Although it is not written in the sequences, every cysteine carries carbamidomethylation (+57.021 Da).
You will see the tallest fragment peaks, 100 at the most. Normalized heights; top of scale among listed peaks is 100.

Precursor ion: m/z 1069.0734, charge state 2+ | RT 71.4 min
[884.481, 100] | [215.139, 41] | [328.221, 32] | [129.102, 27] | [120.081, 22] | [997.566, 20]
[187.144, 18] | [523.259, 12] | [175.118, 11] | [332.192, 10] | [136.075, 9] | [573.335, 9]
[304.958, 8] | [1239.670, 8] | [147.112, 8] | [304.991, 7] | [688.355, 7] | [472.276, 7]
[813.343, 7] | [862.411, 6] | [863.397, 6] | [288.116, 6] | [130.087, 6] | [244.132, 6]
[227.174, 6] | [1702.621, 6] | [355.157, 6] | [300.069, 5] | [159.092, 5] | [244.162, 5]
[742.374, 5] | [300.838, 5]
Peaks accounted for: 129.102 y1-H2O; 130.087 y1-NH3; 147.112 y1; 187.144 a2; 215.139 b2; 227.174 internal-IL; 328.221 b3; 332.192 y3; 573.335 y5; 688.355 y6; 884.481 y8; 997.566 y9; 1239.670 y11
Candidates, best first:
- TILLQEEANQIPVDQLGQK	99%
Molecular formula: C93H157N25O32 | Precursor mass error: -4.9 ppm | Intensity explained: 67% | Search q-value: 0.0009 | Protein's organism: Mus musculus | Precursor neutral mass: 2136.132 Da | Residues the ladder does not order: T1-I2, L4-A8, N9-Q10, P12-V13, Q15-L16, G17-Q18

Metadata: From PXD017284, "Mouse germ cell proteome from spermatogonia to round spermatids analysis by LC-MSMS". The material is from Mus musculus. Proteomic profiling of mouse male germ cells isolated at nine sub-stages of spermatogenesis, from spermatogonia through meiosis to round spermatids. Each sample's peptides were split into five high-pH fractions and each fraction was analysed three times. The sample: material: male germ cells; fraction: fraction 1. Proteins were digested with trypsin. Precursors were fragmented using HCD; instrument: Q Exactive HF.